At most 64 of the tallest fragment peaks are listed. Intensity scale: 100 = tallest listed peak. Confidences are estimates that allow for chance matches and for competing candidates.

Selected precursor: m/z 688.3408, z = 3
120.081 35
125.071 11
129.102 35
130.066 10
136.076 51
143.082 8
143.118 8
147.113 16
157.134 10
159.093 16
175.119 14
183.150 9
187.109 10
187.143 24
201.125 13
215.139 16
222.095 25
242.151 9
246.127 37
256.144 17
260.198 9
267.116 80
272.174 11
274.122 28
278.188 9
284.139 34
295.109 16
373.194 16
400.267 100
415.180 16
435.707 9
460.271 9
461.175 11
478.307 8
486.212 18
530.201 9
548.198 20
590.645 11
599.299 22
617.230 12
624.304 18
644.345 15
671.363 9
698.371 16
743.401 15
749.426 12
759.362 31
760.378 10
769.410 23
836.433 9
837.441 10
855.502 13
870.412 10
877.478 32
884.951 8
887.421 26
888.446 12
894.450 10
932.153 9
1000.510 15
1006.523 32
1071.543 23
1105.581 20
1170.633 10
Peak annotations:
m/z 147.113: y1
m/z 400.267: y3
m/z 644.345: y5
m/z 759.362: y6
m/z 887.421: y7
m/z 1000.510: y8
m/z 1071.543: y9
m/z 1170.633: y10
m/z 743.401: y13^2+
m/z 836.433: y14^2+
m/z 884.951: y15^2+
m/z 295.109: b2
m/z 129.102: y1-18
m/z 870.412: y7-17
m/z 435.707: y7-17^2+
m/z 267.116: a2
m/z 415.180: internal PWM
m/z 599.299: internal PWMAL
m/z 698.371: internal PWMALV
m/z 136.076: imm Y
m/z 159.093: imm W
Rank 1: MYPWMALVAIQN[Deamidated]EDPRK (confidence 0.98)
Elemental formula: C93H143N23O26S2
Calculated mass: 2062.0016 Da
Mass error: -0.5 ppm
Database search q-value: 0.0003
Protein: C3/C5 convertase (LOC127363596, A0A8C4EH92)
Taxon: Dicentrarchus labrax
Precursor neutral mass: 2062.001 Da

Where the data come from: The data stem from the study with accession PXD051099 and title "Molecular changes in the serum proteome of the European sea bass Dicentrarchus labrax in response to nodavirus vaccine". Sample from Dicentrarchus labrax. Recorded for this sample: material: blood serum. The peptides come from proteins digested with trypsin. Measured on Orbitrap Exploris 480.